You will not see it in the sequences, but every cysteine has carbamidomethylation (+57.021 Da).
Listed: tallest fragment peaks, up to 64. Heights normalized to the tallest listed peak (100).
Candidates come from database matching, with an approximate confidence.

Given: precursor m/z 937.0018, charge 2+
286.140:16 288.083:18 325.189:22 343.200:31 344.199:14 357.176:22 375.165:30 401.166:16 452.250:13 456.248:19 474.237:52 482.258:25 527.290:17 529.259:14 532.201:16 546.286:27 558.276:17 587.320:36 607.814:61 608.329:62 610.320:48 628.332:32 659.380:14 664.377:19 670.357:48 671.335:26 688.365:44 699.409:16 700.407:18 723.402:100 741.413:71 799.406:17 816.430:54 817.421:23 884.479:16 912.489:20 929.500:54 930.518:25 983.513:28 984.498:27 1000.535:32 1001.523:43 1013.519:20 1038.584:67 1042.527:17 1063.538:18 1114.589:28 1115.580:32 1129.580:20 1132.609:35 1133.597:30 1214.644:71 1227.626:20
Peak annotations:
b(8)-H2O 723.402
b(12) 1214.644
b(8) 741.413
int(PYNV) 474.237
b(7)-H2O 610.320
int(PYNVIT) 688.365
b(10) 1001.523
int(PYNVI) 587.320
y(10) 1132.609
b(7) 628.332
b(11) 1115.580
int(ITQ) 343.200
int(PYN) 375.165
b(10)-H2O 983.513
y(10)-H2O 1114.589
y(5) 546.286
b(4) 357.176
int(ITQ-H2O) 325.189
b(5) 456.248
b(6) 527.290
int(ADV) 286.140
y(6) 659.380
y(5)-NH3 529.259
Best candidate: LGADVATLPYNVITQLAN
Chance of being right: 99%
Mods: none
Chemical formula: C84H137N21O27
Calculated monoisotopic mass: 1871.9993 Da
Explained intensity: 50%
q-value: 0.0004
From protein: Probable transaldolase (tal, Q1CZW4)
Residues: 178-195
Organism: Myxococcus xanthus
Residues whose order the peaks leave open: L1-D4, P9-Y10, T14-N18

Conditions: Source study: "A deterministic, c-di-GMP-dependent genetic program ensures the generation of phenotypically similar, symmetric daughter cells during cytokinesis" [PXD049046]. The sample was obtained from Myxococcus xanthus. Protein cleavage by trypsin. MS2 spectra: HCD, acquired on Orbitrap Exploris 480.